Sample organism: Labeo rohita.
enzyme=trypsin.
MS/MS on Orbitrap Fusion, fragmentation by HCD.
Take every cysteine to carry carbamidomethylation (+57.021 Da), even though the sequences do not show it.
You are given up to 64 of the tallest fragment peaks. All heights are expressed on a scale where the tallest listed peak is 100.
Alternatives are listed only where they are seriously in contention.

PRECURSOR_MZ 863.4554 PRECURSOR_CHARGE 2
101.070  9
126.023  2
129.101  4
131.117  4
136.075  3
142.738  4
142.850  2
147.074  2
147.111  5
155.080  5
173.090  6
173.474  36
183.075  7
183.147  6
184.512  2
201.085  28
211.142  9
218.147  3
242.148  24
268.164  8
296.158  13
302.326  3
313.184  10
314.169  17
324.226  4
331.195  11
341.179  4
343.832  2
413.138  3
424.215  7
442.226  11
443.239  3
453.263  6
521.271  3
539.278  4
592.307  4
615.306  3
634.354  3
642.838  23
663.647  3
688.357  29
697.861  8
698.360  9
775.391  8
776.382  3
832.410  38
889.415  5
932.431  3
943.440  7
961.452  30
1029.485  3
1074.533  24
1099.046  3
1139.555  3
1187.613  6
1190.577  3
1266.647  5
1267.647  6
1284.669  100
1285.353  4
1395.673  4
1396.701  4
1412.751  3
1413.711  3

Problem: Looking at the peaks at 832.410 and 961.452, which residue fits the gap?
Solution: The gap is 129.042, which matches glutamate (E), residue mass 129.043.

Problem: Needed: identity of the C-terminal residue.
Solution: Lysine, symbol K.

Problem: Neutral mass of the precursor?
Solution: Subtract 1.00728 from the m/z and multiply the result by 2: 1724.896 Da.

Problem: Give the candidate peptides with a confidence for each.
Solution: EALQPLLEGSPTGSQAK - secure

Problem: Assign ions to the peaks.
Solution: 147.111: y1; 218.147: y2; 688.357: y7; 775.391: y8; 832.410: y9; 961.452: y10; 1074.533: y11; 1187.613: y12; 1284.669: y13; 642.838: y13^2; 201.085: b2; 314.169: b3; 442.226: b4; 539.278: b5; 129.101: y1-H2O; 943.440: y10-H2O; 1266.647: y13-H2O; 1267.647: y13-NH3; 697.861: y14-H2O^2; 698.360: y14-NH3^2; 183.075: b2-H2O; 296.158: b3-H2O; 424.215: b4-H2O; 521.271: b5-H2O; 634.354: b6-H2O; 173.090: a2; 183.147: internal PL-CO; 211.142: internal PL; 242.148: internal LQ; 313.184: internal ALQ; 324.226: internal PLL; 453.263: internal PLLE; 101.070: imm. Q

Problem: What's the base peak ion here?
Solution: The signal at m/z 1284.669 corresponds to y13, namely the last 13 residues (PLLEGSPTGSQAK), charge 1+.

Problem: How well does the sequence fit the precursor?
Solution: m/z calculated: 863.4545. Resulting error: +1.0 ppm.

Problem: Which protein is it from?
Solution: 14 kDa apolipo (ROHU_030833, A0A498LXY1), residues 195 to 211; the same sequence is also encoded elsewhere (other genes: 1).